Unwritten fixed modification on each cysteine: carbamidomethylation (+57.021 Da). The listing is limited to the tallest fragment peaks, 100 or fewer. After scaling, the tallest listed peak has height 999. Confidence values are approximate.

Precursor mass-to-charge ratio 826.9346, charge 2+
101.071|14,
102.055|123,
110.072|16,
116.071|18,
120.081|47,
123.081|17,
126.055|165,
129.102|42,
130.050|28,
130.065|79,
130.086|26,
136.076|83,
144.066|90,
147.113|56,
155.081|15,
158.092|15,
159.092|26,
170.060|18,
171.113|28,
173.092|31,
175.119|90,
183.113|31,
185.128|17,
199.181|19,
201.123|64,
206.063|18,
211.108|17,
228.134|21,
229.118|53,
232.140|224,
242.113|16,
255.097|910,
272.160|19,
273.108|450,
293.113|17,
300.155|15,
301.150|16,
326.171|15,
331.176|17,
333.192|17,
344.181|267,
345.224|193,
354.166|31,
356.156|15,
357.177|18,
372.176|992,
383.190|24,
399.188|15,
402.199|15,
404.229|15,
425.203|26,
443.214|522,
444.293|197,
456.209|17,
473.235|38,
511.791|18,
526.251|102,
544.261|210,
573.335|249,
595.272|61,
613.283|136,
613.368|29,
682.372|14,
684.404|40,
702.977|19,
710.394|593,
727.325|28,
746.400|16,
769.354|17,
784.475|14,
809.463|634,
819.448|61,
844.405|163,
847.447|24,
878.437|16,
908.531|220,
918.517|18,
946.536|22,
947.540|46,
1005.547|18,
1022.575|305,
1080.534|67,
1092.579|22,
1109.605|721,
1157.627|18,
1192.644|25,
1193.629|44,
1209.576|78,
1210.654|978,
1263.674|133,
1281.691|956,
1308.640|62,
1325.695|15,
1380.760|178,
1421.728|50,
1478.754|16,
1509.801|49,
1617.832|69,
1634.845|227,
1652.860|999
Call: [Acetyl]-TEVATSNVVHEVLGR
Match probability: 99%
Lower-ranked matches: n/a
PTMs: acetylation on the N-terminus
Calculated mass: 1651.8529 Da
Bond coverage: 14 of 14
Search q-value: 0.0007
Protein: ABC transporter F family member 3 (LOC104211385, A0A1U7V8Z0)
Protein positions: 2-16
Measured neutral mass: 1651.855 Da
Stretches of unproven order: none
Assigned peaks:
| m/z | ion |
|---|---|
| 1652.86 | prec |
| 372.18 | b3 |
| 1210.65 | y11 |
| 1281.69 | y12 |
| 255.10 | b2-H2O |
| 1109.61 | y10 |
| 809.46 | y7 |
| 710.39 | y6 |
| 443.21 | b4 |
| 273.11 | b2 |
| 1022.58 | y9 |
| 344.18 | a3 |
| 573.34 | y5 |
| 232.14 | y2 |
| 908.53 | y8 |
| 544.26 | b5 |
| 444.29 | y4 |
| 345.22 | y3 |
| 1380.76 | y13 |
| 844.41 | b8 |
| 613.28 | b6-H2O |
| 1263.67 | y12-H2O |
| 102.06 | imm E |
| 526.25 | b5-H2O |
| 144.07 | b1 |
| 175.12 | y1 |
| 1209.58 | b11 |
| 1080.53 | b10 |
| 201.12 | int. EV-CO |
| 1308.64 | b12 |
| 229.12 | int. EV |
| 1421.73 | b13 |
| 1509.80 | y14 |
| 1193.63 | y11-NH3 |
| 173.09 | int. AT |
| 354.17 | b3-H2O |
| 171.11 | int. VA |
| 727.33 | b7-H2O |
| 425.20 | b4-H2O |
| 1192.64 | y11-H2O |
| 1092.58 | y10-NH3 |
| 272.16 | int. VAT |
| 1005.55 | y9-NH3 |
| 116.07 | a1 |
| 511.79 | y9 2+ |
| 211.11 | int. EV-H2O |
| 301.15 | int. SNV |
| 1478.75 | b14 |
| 746.40 | y14-H2O 2+ |
| 110.07 | imm H |
| 402.20 | int. TSNV |
| 300.16 | int. EVA |
| 155.08 | int. AT-H2O |
| 158.09 | y1-NH3 |
| 682.37 | y13-NH3 2+ |

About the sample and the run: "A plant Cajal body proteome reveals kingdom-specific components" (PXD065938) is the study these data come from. Material from Nicotiana benthamiana was analysed. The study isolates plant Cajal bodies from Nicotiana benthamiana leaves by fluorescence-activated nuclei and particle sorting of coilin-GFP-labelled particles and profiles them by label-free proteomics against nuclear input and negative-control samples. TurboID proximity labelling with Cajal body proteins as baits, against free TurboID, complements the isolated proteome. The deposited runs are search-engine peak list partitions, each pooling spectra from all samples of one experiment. Experimental condition: material: leaf; extract: streptavidin-enriched biotinylated proteins; treatment: biotin labelling; method: Q Exactive HF, top7; pooled peak list. The enzyme used for digestion was trypsin. The peak lists were processed by MaxQuant, which moves fragments of known charge to their 1+ m/z.